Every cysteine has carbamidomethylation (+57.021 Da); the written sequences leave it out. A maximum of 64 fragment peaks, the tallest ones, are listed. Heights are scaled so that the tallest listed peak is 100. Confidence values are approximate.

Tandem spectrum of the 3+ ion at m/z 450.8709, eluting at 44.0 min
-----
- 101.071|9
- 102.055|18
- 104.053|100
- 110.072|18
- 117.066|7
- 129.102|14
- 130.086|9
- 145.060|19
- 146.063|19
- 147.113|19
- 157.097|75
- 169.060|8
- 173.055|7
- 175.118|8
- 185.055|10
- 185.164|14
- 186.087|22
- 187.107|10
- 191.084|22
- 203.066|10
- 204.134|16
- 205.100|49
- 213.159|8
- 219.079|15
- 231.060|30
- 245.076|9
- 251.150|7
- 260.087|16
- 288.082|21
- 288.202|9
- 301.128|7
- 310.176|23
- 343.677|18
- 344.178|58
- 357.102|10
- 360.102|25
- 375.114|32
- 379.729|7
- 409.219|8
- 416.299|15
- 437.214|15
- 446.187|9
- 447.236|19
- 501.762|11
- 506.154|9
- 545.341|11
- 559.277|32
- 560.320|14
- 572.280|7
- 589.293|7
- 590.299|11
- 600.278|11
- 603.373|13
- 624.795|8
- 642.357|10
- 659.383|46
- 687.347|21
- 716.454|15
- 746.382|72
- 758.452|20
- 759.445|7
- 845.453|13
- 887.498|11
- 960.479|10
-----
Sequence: MSGDDVGELHYK [firm]
Explained intensity: 38% | Cleavages seen: 8 of 11 | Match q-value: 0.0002 | Protein's organism: Marchantia polymorpha | Observed mass: 1349.591 Da
What each peak is: imm(E) (102.055) | imm(M) (104.053) | imm(H) (110.072) | y1-H2O (129.102) | y1-NH3 (130.086) | y1 (147.113) | a2 (191.084) | b2 (219.079) | int SGD (260.087) | int GDD (288.082) | y2 (310.176) | int SGDD (375.114) | int GELH (437.214) | y3 (447.236) | b5 (506.154) | y4 (560.320) | y6 (746.382) | y7 (845.453) | y8 (960.479)
Probably co-isolated: TMDDEVNELRK [z=3] - y3 (416.299) | y4 (545.341) | y5 (659.383) | y6 (758.452) | y7 (887.498)

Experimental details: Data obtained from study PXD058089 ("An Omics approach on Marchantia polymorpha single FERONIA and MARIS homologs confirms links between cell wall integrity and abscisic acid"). Material from Marchantia polymorpha was analysed. Experimental condition: run type: fraction series; material: thallus with rhizoids; pooled conditions: Tak-1, Tak-2, Mpfer-1, Mpmri-1; extract: strong cation exchange fractionation; fraction: SCX fraction 6. enzyme=trypsin. The instrument in this experiment was Q Exactive Plus; ions were fragmented by HCD.